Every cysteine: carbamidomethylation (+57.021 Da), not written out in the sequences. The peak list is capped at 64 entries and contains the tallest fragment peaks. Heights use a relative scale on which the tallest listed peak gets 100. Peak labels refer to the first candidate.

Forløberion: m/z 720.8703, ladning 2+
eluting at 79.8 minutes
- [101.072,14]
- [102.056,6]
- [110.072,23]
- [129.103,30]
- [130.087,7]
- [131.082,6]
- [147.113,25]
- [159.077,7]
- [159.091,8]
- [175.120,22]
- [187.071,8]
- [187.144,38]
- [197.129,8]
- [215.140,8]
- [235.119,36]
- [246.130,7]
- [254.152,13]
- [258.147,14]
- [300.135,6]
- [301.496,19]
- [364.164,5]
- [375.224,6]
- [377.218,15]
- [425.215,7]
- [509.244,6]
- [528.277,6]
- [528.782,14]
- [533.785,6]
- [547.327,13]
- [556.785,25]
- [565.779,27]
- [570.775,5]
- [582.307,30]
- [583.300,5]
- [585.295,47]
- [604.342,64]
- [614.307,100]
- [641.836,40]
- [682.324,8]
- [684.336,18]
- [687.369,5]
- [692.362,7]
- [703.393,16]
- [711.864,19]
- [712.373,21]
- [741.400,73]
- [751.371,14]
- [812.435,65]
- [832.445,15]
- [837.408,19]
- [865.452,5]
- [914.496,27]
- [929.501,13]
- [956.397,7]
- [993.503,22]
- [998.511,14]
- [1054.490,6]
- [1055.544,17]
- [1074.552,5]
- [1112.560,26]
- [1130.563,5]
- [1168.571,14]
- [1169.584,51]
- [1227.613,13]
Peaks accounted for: y7 at 741.400 | y8 at 812.435 | y6 at 604.342 | y12 at 1169.584 | y12^2 at 585.295 | y13^2 at 641.836 | TL-CO internal at 187.144 | y11 at 1112.560 | y11^2 at 556.785 | imm. H at 110.072 | y1 at 175.120 | prec-H2O^2 at 711.864 | b9 at 837.408 | y10 at 1055.544 | y3 at 377.218 | y9 at 998.511 | y5 at 547.327 | b3-H2O at 254.152 | imm. W at 159.091 | TL internal at 215.140 | TL-H2O internal at 197.129 | b8-H2O at 682.324 | y14^2 at 692.362 | b2 at 159.077 | b6-H2O at 425.215 | y10^2 at 528.277 | a2 at 131.082 | b13^2 at 583.300
What it could be:
1. GTLGGGWAHGGITTR	0.99
Precursor error: -0.6 ppm; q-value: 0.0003; Source protein: Nuclear mitotic apparatus protein (NUMA, D8MIU8)

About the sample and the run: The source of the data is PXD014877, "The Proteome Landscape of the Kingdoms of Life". Automated in-StageTip (PreOmics iST) lysis, reduction and alkylation at 95 °C, trypsin/LysC digestion; eukaryotic peptides fractionated into 8 high-pH reversed-phase fractions; nanoLC on uPAC micropillar columns, label-free DDA on Q Exactive HF-X. Sample conditions: organism: Gallus gallus; fraction: high-pH fraction 7. Proteolytic enzyme: trypsin. Fragmentation was done with HCD.